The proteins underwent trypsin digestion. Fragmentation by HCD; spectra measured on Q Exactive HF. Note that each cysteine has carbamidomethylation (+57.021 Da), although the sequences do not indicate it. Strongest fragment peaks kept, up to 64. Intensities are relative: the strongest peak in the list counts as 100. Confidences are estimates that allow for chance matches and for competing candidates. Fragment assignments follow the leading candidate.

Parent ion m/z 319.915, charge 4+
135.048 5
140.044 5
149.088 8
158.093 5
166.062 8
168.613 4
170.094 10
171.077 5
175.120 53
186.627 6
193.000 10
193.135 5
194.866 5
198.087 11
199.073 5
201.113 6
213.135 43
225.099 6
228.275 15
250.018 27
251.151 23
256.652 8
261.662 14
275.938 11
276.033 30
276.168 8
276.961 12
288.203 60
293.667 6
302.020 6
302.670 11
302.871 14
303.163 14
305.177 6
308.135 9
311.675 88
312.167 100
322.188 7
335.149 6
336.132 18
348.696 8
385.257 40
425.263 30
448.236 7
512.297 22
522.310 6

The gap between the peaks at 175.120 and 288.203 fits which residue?
Spacing 113.083 -> leucine or isoleucine (L/I), residue mass 113.084.

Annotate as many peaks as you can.
y1 +R at 175.120 | y2 +I at 288.203 | y3 +P at 385.257 | y3 2+ at 193.135 | y4 +H at 522.310 | y4 2+ at 261.662 | y5 2+ +S at 305.177 | y6 2+ +S at 348.696 | b2 +IH at 251.151 | y1-NH3 at 158.093

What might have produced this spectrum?
IHGSDASSHPIR - 99%

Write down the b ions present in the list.
b2.